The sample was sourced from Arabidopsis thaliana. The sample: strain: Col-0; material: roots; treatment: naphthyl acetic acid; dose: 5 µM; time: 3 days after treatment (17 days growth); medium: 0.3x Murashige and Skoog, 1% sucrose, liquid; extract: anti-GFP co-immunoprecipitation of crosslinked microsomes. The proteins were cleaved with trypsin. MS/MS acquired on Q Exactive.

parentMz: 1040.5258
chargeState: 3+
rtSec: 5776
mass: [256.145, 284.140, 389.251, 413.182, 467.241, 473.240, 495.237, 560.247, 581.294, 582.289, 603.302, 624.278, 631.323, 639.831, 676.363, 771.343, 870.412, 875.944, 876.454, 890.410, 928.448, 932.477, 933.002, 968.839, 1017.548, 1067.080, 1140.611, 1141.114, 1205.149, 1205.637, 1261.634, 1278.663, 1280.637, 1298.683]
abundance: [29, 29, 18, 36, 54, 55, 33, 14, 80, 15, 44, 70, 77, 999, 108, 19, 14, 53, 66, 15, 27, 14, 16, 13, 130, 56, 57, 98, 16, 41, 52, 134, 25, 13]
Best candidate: ESPGGPWEFVGLLPLFDPPRHDSAETIR [90%]
Modified residues: none; Chemical formula: C143H211N37O42; Calculated monoisotopic mass: 3118.5512 Da; Precursor error: +1.4 ppm; Share of listed intensity explained: 88%; Precursor neutral mass: 3118.556 Da; Order not shown by the fragments: E1-W7, G11-L12, P14-D17, P18-R20, H21-D22, S23-E25, T26-R28
Explained peaks: 389.251 y(3), 676.363 y(6), 928.448 y(8), 1278.663 y(11), 639.831 y(11)(2+), 875.944 y(15)(2+), 932.477 y(16)(2+), 1017.548 y(18)(2+), 1067.080 y(19)(2+), 1140.611 y(20)(2+), 1205.149 y(21)(2+), 582.289 y(10)-18(2+), 1261.634 y(11)-17, 631.323 y(11)-17(2+), 256.145 int(PW-28), 284.140 int(PW), 413.182 int(PWE), 473.240 int(PLFD), 495.237 int(PGGPW), 560.247 int(PWEF), 603.302 int(PPRHD), 624.278 int(PGGPWE), 876.454 y(15)(2+) 13C, 1141.114 y(20)(2+) 13C